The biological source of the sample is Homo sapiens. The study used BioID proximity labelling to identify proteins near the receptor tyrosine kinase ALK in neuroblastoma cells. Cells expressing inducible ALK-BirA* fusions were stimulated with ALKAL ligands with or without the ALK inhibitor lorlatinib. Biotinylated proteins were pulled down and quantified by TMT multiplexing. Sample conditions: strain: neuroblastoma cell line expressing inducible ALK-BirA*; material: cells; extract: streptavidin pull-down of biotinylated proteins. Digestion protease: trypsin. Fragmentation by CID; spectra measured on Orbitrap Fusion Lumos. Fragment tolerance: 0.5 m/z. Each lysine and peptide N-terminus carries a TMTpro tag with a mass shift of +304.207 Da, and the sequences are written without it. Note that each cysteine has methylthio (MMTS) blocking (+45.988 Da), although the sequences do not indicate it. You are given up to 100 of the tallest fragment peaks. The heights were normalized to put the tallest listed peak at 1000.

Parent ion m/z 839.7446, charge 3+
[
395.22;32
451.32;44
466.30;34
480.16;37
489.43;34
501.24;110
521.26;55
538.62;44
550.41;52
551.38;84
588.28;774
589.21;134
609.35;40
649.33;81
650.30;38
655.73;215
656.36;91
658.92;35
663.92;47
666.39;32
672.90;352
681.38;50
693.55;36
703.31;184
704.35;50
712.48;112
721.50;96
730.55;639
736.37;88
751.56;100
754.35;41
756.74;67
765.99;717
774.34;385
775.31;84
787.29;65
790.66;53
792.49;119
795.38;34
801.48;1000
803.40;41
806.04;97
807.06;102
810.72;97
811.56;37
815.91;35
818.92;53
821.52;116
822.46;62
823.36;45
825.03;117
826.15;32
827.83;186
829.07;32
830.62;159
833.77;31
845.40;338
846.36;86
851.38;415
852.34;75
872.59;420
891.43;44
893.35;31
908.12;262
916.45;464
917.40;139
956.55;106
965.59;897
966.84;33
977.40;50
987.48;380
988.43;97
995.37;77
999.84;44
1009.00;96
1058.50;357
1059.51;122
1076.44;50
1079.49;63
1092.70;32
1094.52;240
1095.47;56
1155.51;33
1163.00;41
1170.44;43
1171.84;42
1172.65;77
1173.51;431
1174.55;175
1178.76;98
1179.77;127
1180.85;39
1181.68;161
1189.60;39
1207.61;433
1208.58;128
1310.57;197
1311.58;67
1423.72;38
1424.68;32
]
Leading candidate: SEQSN[+0.9840]GSVLHDAAAAADSPAGTR
Chance of being right: 0.98
Modifications: deamidation on N5; Molecular formula: C96[13C]7H166N30[15N]2O41; Precursor error: +2.2 ppm; Intensity explained: 80%; Backbone bonds with an ion: 16 of 22; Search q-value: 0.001; Organism: Homo sapiens
Fragment assignments:
mz,ion
501.24,y_5
521.26,b_2
588.28,y_6
589.21,y_6 isotope
649.33,b_3
650.30,b_3 isotope
655.73,y_14 2+
672.90,b_10 2+
703.31,y_7
704.35,y_7 isotope
712.48,y_15 2+
721.50,b_11-H2O 2+
730.55,b_11 2+
736.37,b_4
765.99,b_12 2+
774.34,y_8
775.31,y_8 isotope
792.49,b_13-H2O 2+
801.48,b_13 2+
825.03,y_18-H2O 2+
827.83,b_14-H2O 2+
845.40,y_9
846.36,y_9 isotope
851.38,b_5
852.34,b_5 isotope
872.59,b_15 2+
908.12,b_16 2+
916.45,y_10
917.40,y_10 isotope
956.55,b_17-H2O 2+
965.59,b_17 2+
977.40,b_7-H2O
987.48,y_11
988.43,y_11 isotope
995.37,b_7
1009.00,b_18 2+
1058.50,y_12
1059.51,y_12 isotope
1094.52,b_8
1095.47,b_8 isotope
1155.51,y_13-H2O
1173.51,y_13
1174.55,y_13 isotope
1189.60,b_9-H2O
1207.61,b_9
1208.58,b_9 isotope
1310.57,y_14
1311.58,y_14 isotope
1423.72,y_15
1424.68,y_15 isotope